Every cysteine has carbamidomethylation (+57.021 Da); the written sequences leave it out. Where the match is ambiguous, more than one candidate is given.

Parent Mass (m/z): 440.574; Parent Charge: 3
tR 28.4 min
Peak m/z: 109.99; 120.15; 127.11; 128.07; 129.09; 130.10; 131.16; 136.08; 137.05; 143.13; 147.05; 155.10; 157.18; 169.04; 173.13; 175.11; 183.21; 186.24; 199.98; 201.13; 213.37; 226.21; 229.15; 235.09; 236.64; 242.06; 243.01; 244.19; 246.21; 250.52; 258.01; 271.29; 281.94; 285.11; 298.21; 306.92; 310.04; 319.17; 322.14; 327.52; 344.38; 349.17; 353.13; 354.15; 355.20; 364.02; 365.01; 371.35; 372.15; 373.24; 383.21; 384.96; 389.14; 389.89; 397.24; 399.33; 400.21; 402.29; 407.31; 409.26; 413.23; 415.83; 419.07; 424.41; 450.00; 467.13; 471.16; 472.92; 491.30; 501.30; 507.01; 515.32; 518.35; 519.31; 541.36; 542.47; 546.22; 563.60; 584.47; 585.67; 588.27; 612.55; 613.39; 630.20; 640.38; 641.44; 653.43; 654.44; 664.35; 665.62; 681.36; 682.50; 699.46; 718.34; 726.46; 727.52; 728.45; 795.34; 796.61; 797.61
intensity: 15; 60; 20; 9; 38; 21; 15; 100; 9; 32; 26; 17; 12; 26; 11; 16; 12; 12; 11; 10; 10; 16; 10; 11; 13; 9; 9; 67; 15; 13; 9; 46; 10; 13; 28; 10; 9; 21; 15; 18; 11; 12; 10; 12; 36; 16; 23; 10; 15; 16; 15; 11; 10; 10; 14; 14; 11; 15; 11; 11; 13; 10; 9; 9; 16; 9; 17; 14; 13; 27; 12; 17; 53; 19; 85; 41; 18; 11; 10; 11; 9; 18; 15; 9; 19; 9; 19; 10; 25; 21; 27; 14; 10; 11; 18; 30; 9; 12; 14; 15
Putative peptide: RNEAAALNAYVK, probability 99%
Modified residues: none
Elemental formula: C57H94N18O18
Monoisotopic mass: 1318.6993 Da
Bond coverage: 5 of 11
From protein: B-box zinc finger domain-containing protein (TGME49_271880, S8EYN4)
Protein positions: 344-355
Organism: Toxoplasma gondii
Measured neutral mass: 1318.700 Da
Order not fixed by the main ion series: R1-N2, E3-A5, A6-L7, N8-A9, V11-K12
Explained peaks: 246.21 -> y2, 409.26 -> y3, 389.89 -> y7++, 271.29 -> b2, 726.46 -> b7, 364.02 -> b7++, 129.09 -> a1 or y1-H2O, 136.08 -> Imm-Y

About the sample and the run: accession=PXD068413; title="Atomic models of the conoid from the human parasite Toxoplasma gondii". Origin (species): Toxoplasma gondii. Cleavage enzyme: trypsin. Source instrument: Orbitrap Eclipse. Fragment tolerance: 0.5 m/z.